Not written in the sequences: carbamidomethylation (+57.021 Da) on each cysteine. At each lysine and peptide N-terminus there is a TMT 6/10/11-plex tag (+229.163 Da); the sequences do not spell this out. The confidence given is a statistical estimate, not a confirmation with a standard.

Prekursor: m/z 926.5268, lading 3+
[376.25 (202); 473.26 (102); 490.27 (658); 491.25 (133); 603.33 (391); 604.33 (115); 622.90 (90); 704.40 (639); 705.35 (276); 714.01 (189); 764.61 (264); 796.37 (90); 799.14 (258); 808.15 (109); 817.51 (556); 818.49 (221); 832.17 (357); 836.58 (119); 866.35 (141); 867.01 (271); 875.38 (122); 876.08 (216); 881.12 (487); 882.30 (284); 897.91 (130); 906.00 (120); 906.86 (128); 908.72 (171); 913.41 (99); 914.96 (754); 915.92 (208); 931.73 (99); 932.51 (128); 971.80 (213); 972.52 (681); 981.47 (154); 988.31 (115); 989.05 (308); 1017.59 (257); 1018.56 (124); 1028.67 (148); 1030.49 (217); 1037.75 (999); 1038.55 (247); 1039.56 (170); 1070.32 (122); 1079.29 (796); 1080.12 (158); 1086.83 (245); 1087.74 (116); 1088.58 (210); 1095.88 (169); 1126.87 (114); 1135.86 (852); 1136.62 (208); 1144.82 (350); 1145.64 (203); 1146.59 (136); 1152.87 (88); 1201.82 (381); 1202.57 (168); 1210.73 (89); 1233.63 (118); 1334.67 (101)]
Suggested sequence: KLSFTESLTS[Phospho]GASLLTLNK (possible); else KLSFTESLT[Phospho]SGASLLTLNK (unlikely); else KLSFTES[Phospho]LTSGASLLTLNK (unlikely); else KLS[Phospho]FTESLTSGASLLTLNK (unlikely)
Protein's organism: Homo sapiens
Identified fragments, assuming the first:
- y1+, 376.25
- y2-NH3+, 473.26
- y2+, 490.27
- y2+ isotope, 491.25
- y3+, 603.33
- y3+ isotope, 604.33
- y4+, 704.40
- y4+ isotope, 705.35
- b11-H3PO4++, 796.37
- y5+, 817.51
- y5+ isotope, 818.49
- b12-H3PO4++, 832.17
- b11-H2O++, 836.58
- b13-H3PO4++, 875.38
- b12++, 881.12
- b14++, 981.47
- b15-H3PO4++, 989.05
- y7+, 1017.59
- b15-H2O++, 1028.67
- b15++, 1037.75
- b16-H2O++, 1079.29
- y8+ or b16++, 1088.58
- b17-H3PO4++ or y18++, 1095.88
- b17++, 1144.82
- b18-H3PO4++, 1152.87
- b18++, 1201.82

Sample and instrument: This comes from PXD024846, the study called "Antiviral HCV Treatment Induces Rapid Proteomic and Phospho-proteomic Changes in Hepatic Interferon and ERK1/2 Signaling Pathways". The sample was obtained from Homo sapiens. Conditions of this sample: material: liver biopsy; clinical group: chronic hepatitis C virus infection; treatment: before and after direct-acting antiviral therapy mixed in TMT plex. The instrument in this experiment was Orbitrap Fusion. Expect fragment mass errors of up to 0.5 m/z.